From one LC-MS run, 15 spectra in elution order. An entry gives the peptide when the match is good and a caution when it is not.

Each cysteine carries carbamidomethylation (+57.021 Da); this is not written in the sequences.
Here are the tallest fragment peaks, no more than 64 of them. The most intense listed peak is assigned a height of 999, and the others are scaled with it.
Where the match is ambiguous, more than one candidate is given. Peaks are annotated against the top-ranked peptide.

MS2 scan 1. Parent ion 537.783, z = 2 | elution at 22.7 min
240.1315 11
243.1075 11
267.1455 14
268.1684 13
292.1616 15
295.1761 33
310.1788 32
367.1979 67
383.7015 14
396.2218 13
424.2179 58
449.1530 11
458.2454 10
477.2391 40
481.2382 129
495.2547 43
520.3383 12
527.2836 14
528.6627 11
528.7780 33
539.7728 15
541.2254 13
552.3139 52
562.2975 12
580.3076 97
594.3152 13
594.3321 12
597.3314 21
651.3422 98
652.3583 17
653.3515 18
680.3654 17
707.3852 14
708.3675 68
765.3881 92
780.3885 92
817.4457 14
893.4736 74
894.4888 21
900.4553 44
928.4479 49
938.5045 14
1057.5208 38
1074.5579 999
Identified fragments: none
Best candidate: no peptide assigned
Measured neutral mass: 1073.551 Da

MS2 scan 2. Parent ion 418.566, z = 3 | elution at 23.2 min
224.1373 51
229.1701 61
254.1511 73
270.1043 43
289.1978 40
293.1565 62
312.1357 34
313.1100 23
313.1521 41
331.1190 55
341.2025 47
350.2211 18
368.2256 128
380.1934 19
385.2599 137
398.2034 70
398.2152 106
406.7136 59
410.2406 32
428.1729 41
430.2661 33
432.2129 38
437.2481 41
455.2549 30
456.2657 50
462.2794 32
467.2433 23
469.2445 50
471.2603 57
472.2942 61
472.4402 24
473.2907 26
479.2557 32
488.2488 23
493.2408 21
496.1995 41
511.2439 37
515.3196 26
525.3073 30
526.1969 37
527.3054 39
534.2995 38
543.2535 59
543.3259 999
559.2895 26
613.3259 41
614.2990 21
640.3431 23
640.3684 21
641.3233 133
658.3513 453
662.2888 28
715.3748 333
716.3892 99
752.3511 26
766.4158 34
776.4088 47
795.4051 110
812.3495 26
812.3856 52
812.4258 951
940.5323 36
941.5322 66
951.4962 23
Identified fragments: 543.3259 -> y5, 812.4258 -> y8, 658.3513 -> y6, 715.3748 -> y7, 385.2599 -> y3, 641.3233 -> y6-NH3, 368.2256 -> y3-NH3, 795.4051 -> y8-NH3, 398.2034 -> y8-NH3(2+), 472.2942 -> y4, 406.7136 -> y8(2+), 940.5323 -> y9, 455.2549 -> y4-NH3, 525.3073 -> y5-H2O, 640.3431 -> y6-H2O
Best candidate: VDVKPGN(deam)ASPLR
Conf.: 99%
Runners-up: none found
Bond coverage: 7 of 11; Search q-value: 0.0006; Protein: Large ribosomal subunit protein uL2 (rplB, B8H4D7); Measured neutral mass: 1252.676 Da

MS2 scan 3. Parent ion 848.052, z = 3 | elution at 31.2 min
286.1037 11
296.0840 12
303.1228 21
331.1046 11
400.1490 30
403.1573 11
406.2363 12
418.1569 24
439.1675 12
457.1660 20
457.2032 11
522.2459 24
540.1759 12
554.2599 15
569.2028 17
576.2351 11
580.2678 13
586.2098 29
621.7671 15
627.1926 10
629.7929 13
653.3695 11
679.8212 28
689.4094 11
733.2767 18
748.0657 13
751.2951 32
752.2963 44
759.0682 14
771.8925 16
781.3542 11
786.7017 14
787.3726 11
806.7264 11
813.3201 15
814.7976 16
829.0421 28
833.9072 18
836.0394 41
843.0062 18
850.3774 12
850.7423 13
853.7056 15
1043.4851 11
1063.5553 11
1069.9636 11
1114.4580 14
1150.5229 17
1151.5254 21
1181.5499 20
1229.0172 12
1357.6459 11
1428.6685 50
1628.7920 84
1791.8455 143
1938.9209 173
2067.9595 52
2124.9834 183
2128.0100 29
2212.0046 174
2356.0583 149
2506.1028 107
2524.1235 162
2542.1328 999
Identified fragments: 2542.1328 -> parent, 2124.9834 -> y20, 2212.0046 -> y21, 1938.9209 -> y18, 2356.0583 -> y23, 1791.8455 -> y17, 1628.7920 -> y16, 2067.9595 -> y19, 1428.6685 -> y14, 751.2951 -> b8, 400.1490 -> b5-H2O, 586.2098 -> b7-H2O, 829.0421 -> y24(3+), 522.2459 -> y10(2+), 418.1569 -> b5, 457.1660 -> b6-H2O, 733.2767 -> b8-H2O, 1114.4580 -> b11, 629.7929 -> y12(2+), 406.2363 -> y4, 1043.4851 -> y10, 1357.6459 -> y13
Best candidate: GEGSSGEFYSIAVTNGHQ(deam)QADTGTK
Conf.: 45%
Runners-up: GEGSSGEFYSIAVTNGHQQ(deam)ADTGTK (40%); GEGSSGEFYSIAVTN(deam)GHQQADTGTK (10%)
The fragments leave the site open.
Protein: ABC transporter-associated protein SufB (sufB, A0A0H3C9H3); Measured neutral mass: 2541.134 Da

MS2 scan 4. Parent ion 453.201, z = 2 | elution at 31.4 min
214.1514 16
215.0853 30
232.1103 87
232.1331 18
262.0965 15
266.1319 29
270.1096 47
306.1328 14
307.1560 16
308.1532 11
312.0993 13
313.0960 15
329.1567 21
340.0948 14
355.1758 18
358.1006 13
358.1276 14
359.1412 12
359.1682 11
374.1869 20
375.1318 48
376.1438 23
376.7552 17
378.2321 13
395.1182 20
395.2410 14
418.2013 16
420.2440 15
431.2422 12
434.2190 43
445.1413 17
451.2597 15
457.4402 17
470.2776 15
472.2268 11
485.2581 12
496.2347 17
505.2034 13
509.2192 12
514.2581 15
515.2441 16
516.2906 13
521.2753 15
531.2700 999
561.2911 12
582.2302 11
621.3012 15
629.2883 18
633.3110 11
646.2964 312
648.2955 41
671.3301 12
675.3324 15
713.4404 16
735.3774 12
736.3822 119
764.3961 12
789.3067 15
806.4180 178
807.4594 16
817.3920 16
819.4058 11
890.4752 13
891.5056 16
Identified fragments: 531.2700 -> y5, 646.2964 -> y6, 232.1103 -> a2, 375.1318 -> b3, 270.1096 -> int(DPG), 434.2190 -> y4, 582.2302 -> b6-H2O
Best candidate: CVDPGAMR
Conf.: 30%
Runners-up: none found
Measured neutral mass: 904.387 Da

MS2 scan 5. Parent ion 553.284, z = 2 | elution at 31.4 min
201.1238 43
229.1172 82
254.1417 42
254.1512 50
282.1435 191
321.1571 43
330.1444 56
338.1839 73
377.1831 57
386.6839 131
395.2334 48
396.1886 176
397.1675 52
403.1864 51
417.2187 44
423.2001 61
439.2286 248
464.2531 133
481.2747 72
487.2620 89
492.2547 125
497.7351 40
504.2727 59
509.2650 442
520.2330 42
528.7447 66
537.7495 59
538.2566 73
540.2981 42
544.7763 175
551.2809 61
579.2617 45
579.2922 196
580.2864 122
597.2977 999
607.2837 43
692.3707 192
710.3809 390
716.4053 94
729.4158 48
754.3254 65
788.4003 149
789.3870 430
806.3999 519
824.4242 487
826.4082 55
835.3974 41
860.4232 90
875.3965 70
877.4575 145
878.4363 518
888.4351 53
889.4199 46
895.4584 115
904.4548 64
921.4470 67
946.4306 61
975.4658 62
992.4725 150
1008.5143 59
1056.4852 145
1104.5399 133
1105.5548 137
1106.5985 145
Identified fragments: 597.2977 -> y5, 878.4363 -> y8-NH3, 824.4242 -> y7, 509.2650 -> b5, 710.3809 -> y6, 439.2286 -> y3, 579.2922 -> y5-H2O, 692.3707 -> y6-H2O, 282.1435 -> b3, 396.1886 -> b4, 544.7763 -> parent-NH3(2+), 877.4575 -> y8-H2O, 1105.5548 -> parent, 492.2547 -> y4-H2O, 895.4584 -> y8, 338.1839 -> y2, 481.2747 -> a5, 254.1512 -> a3, 201.1238 -> int(LS), 321.1571 -> y2-NH3
Best candidate: D(-h2o)LANLSATYR
Conf.: 60%
Runners-up: none found
Measured neutral mass: 1104.553 Da

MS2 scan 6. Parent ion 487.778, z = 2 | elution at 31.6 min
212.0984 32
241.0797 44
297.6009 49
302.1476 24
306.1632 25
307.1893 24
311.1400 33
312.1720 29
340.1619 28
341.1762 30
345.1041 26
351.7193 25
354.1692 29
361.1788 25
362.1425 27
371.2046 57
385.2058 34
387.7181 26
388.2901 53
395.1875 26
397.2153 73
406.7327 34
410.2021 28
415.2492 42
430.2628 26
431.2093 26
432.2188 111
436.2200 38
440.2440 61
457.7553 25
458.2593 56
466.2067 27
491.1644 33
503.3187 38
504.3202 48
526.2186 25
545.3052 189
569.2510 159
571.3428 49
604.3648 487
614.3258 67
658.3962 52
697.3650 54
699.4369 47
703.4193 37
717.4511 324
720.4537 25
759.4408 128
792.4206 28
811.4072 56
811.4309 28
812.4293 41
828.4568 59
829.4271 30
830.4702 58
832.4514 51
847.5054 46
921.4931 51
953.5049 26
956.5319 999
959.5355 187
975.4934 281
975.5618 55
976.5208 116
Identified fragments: 604.3648 -> y5, 717.4511 -> y6, 569.2510 -> b5-H2O, 828.4568 -> b7, 458.2593 -> int(LTDK), 388.2901 -> y3, 699.4369 -> y6-H2O, 241.0797 -> b2-NH3, 503.3187 -> y4, 354.1692 -> b3-NH3, 811.4309 -> b7-NH3
Best candidate: QELTDKIK
Conf.: 99%
Runners-up: none found
Bond coverage: 5 of 7; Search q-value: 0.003; Protein: Nonspecific lipid-transfer protein (CCNA_02337, A0A0H3CBU0); Measured neutral mass: 973.541 Da; Peptide ends: one end was not made by the enzyme

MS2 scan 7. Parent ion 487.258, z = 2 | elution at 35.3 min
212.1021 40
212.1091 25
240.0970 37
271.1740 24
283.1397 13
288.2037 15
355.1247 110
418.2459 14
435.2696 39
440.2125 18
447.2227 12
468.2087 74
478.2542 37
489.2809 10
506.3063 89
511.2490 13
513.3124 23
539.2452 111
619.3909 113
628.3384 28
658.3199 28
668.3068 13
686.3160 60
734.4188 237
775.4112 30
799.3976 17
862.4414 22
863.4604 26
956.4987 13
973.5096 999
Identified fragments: 973.5096 -> parent, 734.4188 -> y6, 619.3909 -> y5, 539.2452 -> b5, 355.1247 -> b3, 506.3063 -> y4, 468.2087 -> b4, 686.3160 -> b6, 212.1021 -> a2, 435.2696 -> y3, 240.0970 -> b2, 478.2542 -> parent-H2O(2+), 658.3199 -> a6, 271.1740 -> y2-NH3, 440.2125 -> a4, 799.3976 -> b7, 288.2037 -> y2, 418.2459 -> y3-NH3, 668.3068 -> b6-H2O, 511.2490 -> a5, 447.2227 -> int(DLAF), 489.2809 -> y4-NH3
Best candidate: QE(-h2o)DLAFLR
Conf.: 65%
Runners-up: none found
Measured neutral mass: 972.501 Da

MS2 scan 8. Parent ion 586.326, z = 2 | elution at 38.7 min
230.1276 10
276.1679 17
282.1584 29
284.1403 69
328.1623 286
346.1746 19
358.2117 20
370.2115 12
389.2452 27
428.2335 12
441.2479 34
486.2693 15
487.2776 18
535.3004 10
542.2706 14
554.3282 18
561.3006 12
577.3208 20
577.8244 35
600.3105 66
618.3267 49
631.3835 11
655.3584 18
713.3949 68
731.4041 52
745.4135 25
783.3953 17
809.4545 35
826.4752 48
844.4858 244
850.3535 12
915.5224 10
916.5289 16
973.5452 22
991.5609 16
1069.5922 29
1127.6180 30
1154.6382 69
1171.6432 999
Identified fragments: 1171.6432 -> parent, 328.1623 -> b3, 844.4858 -> y8, 713.3949 -> y7-H2O, 600.3105 -> y6-H2O, 731.4041 -> y7, 618.3267 -> y6, 826.4752 -> y8-H2O, 577.8244 -> parent-NH3(2+), 441.2479 -> b4, 389.2452 -> y3, 973.5452 -> y9-H2O, 358.2117 -> int(PFL), 577.3208 -> parent-H2O(2+), 554.3282 -> b5, 487.2776 -> y9-H2O(2+), 783.3953 -> b8, 991.5609 -> y9, 486.2693 -> y4-H2O, 561.3006 -> y5
Best candidate: T(-h2o)PFLLGGDTIR
Conf.: 70%
Runners-up: none found
Measured neutral mass: 1170.637 Da

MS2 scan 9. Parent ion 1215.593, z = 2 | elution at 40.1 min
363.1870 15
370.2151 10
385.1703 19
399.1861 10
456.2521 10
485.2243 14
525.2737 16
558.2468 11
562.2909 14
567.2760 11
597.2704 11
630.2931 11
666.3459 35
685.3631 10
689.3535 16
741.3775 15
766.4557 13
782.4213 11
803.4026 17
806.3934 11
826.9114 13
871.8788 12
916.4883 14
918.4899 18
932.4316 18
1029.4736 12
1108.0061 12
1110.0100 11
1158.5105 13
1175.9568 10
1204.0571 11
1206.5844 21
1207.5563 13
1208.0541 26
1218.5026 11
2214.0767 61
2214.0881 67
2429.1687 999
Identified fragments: 2214.0881 -> y22, 666.3459 -> b7-H2O, 1206.5844 -> parent-H2O(2+), 385.1703 -> b4, 932.4316 -> y9, 363.1870 -> y3, 741.3775 -> b8, 567.2760 -> b6-H2O
Best candidate: SEPAVTVGGPFELVDQN(deam)GAPTSEK
Conf.: 55%
Runners-up: SEPAVTVGGPFELVDQ(deam)NGAPTSEK (30%)
The fragments leave the site open.
Protein: SCO1/SenC family protein (CCNA_00249, A0A0H3C446); Measured neutral mass: 2429.171 Da

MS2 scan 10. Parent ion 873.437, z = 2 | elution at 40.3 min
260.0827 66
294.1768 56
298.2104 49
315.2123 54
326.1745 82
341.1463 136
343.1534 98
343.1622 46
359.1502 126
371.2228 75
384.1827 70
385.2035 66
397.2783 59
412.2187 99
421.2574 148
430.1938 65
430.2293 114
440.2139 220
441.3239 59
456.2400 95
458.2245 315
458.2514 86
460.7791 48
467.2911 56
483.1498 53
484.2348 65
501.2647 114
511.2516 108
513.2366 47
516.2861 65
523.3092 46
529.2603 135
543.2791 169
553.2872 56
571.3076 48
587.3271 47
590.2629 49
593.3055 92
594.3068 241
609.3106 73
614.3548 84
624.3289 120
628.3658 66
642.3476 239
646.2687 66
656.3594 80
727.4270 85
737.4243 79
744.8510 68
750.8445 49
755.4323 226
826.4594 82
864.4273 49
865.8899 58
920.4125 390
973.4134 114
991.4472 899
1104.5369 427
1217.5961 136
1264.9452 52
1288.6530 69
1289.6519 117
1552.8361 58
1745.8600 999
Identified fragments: 1745.8600 -> parent, 991.4472 -> y9, 1104.5369 -> y10, 920.4125 -> y8, 458.2245 -> b5, 642.3476 -> b7, 755.4323 -> b8, 440.2139 -> b5-H2O, 421.2574 -> y3, 1217.5961 -> y11, 341.1463 -> b4-H2O, 529.2603 -> b6, 359.1502 -> b4, 624.3289 -> b7-H2O, 430.2293 -> a5, 501.2647 -> a6, 511.2516 -> b6-H2O, 593.3055 -> y5, 614.3548 -> a7, 826.4594 -> b9, 737.4243 -> b8-H2O, 609.3106 -> y11(2+), 1288.6530 -> y12, 397.2783 -> int(VALL), 298.2104 -> int(ALL), 864.4273 -> parent-H2O(2+)
Best candidate: VGDSVALLAET(-h2o)DGDFVR
Conf.: 45%
Runners-up: VGDSVALLAETD(-h2o)GDFVR (20%); VGDSVALLAE(-h2o)TDGDFVR (20%)
The fragments leave the site open.
Protein: Putative acyl-CoA synthetase CCNA_01223 (CCNA_01223, A0A0H3C605); Measured neutral mass: 1744.859 Da

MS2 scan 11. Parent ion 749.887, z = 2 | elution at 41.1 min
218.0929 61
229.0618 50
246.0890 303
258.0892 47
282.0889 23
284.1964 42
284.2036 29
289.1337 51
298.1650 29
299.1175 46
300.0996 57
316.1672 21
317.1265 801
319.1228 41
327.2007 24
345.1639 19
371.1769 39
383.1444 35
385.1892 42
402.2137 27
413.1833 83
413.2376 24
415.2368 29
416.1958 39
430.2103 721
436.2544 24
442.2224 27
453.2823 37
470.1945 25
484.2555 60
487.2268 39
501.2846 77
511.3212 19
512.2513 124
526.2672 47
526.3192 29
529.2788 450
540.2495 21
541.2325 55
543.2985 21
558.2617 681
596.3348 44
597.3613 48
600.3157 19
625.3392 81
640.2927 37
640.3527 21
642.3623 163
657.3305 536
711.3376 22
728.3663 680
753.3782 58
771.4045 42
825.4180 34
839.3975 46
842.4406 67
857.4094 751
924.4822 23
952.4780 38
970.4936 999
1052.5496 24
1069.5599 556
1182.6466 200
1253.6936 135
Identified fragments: 970.4936 -> y9, 317.1265 -> b3, 857.4094 -> y8, 430.2103 -> b4, 558.2617 -> y5, 728.3663 -> y7, 1069.5599 -> y10, 657.3305 -> y6, 529.2788 -> b5, 246.0890 -> b2, 1182.6466 -> y11, 642.3623 -> b6, 512.2513 -> b5-NH3, 413.1833 -> b4-NH3, 625.3392 -> b6-NH3, 501.2846 -> a5, 842.4406 -> b8, 218.0929 -> a2, 300.0996 -> b3-NH3, 541.2325 -> y5-NH3, 289.1337 -> a3, 229.0618 -> b2-NH3, 839.3975 -> y8-H2O, 299.1175 -> b3-H2O, 284.1964 -> int(ALV), 771.4045 -> b7, 487.2268 -> y4, 952.4780 -> y9-H2O, 825.4180 -> b8-NH3, 415.2368 -> int(MALV), 402.2137 -> a4, 470.1945 -> y4-NH3, 413.2376 -> int(VLEA), 924.4822 -> b9-NH3, 711.3376 -> y7-NH3, 316.1672 -> int(MAL), 540.2495 -> y5-H2O
Best candidate: NMALVLEAVAS(-h2o)NER
Conf.: 55%
Runners-up: NMALVLEAVASNE(-h2o)R (35%)
The fragments leave the site open.
Protein: Small ribosomal subunit protein uS4 (rpsD, B8H053); Measured neutral mass: 1497.759 Da

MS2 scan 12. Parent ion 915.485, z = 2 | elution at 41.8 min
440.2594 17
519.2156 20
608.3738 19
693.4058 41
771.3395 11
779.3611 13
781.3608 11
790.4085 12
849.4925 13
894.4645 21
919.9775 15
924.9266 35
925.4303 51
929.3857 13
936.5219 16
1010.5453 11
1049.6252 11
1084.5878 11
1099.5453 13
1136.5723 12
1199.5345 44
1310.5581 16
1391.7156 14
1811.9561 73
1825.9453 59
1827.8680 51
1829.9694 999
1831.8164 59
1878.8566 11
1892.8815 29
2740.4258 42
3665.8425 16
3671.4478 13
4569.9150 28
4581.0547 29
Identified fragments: 1829.9694 -> parent, 693.4058 -> y7, 894.4645 -> b9, 440.2594 -> y4, 936.5219 -> y10, 849.4925 -> y9, 1049.6252 -> y11, 781.3608 -> b8
Best candidate: HN(deam)GGMGLLLSGVPGVPPAR
Conf.: 75%
Runners-up: none found
Measured neutral mass: 1828.955 Da

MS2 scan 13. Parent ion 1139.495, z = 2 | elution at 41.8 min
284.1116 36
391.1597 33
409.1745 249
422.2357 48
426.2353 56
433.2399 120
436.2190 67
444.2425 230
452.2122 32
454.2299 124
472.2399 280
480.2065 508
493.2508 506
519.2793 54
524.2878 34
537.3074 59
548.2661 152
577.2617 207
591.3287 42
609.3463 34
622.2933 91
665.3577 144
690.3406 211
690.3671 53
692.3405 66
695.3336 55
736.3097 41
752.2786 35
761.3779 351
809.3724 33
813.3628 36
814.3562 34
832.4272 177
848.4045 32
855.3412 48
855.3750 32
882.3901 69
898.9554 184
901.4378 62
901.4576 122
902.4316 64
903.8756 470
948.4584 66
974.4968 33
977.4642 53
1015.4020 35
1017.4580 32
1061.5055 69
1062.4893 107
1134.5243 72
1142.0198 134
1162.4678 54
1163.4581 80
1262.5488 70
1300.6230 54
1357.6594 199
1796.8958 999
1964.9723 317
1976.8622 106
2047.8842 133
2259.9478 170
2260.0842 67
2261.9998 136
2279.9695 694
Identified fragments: 903.8756 -> y15(2+), 472.2399 -> b5, 444.2425 -> a5, 548.2661 -> y5, 2047.8842 -> y18, 454.2299 -> b5-H2O, 433.2399 -> y4, 1976.8622 -> y17, 695.3336 -> y6, 1162.4678 -> y9, 855.3412 -> y14(2+), 813.3628 -> b8, 1015.4020 -> y8, 855.3750 -> y7, 1017.4580 -> b10
Best candidate: TEAGLPEDGFVFCCFN(deam)GTQK
Conf.: 80%
Runners-up: none found
Measured neutral mass: 2276.975 Da

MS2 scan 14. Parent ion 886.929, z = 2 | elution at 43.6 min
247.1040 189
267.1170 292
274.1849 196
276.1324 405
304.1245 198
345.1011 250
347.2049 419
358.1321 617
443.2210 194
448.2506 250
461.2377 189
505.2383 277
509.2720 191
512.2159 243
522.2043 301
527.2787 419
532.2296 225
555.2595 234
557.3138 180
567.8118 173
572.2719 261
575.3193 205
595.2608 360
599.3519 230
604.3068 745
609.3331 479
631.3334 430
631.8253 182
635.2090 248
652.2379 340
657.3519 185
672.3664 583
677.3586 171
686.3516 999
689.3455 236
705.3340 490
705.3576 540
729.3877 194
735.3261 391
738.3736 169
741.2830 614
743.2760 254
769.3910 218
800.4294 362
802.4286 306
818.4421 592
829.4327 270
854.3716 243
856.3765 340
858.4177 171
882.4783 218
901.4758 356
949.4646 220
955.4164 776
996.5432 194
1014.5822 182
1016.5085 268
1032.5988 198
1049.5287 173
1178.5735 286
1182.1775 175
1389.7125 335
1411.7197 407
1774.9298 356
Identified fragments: 955.4164 -> y9, 604.3068 -> b7, 358.1321 -> int(N(deam)GGQ), 741.2830 -> y7, 818.4421 -> b9, 705.3576 -> b8, 276.1324 -> b3, 800.4294 -> b9-H2O, 901.4758 -> b10-H2O, 1389.7125 -> b15, 512.2159 -> y4, 854.3716 -> y8, 677.3586 -> a8
Best candidate: AGFVTGATLTLN(deam)GGQYMA
Conf.: 85%
Runners-up: none found
Bond coverage: 8 of 17; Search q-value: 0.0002; Protein: Acetoacetyl-CoA reductase (CCNA_00545, A0A0H3C629); Measured neutral mass: 1771.843 Da

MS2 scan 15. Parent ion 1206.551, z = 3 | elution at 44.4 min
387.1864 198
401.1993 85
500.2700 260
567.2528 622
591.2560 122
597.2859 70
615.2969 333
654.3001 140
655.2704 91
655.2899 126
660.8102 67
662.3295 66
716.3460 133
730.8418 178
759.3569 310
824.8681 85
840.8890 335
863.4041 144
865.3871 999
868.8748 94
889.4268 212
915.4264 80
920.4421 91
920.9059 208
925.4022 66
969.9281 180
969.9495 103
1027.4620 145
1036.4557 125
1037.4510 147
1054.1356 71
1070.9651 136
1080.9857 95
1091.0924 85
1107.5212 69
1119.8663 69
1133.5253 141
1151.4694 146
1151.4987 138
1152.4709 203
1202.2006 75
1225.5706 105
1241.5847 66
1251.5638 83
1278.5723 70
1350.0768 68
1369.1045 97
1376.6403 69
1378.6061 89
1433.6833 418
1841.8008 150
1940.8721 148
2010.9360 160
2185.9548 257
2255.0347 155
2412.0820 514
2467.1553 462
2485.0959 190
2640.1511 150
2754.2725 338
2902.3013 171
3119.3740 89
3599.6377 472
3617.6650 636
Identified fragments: 865.3871 -> y7, 567.2528 -> y4, 2412.0820 -> y21, 2467.1553 -> b24, 1433.6833 -> b15, 840.8890 -> y15(2+), 615.2969 -> b6, 759.3569 -> y14(2+), 500.2700 -> b5, 920.9059 -> y16(2+), 1152.4709 -> y10 13C, 387.1864 -> b4, 730.8418 -> y13(2+), 2902.3013 -> y27, 2255.0347 -> b22, 1037.4510 -> y9 13C, 1151.4694 -> y10, 1027.4620 -> y18(2+), 863.4041 -> b8, 654.3001 -> y5, 716.3460 -> b7, 1036.4557 -> y9, 1369.1045 -> y26-H2O(2+), 920.4421 -> b9, 597.2859 -> b6-H2O
Best candidate: VTDAIDTFGGGTANLMNVCYGPLVN(deam)GNPNSPYCK
Conf.: 95%
Runners-up: none found
Bond coverage: 19 of 33; Protein: TonB-dependent receptor (CCNA_02910, A0A0H3CBS1); Measured neutral mass: 3616.631 Da

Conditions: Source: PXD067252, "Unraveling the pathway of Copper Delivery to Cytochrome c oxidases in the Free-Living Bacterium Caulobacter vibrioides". The sample was obtained from Caulobacter vibrioides NA1000. Enzymatic digestion was performed using trypsin. Analysis was carried out on timsTOF Pro.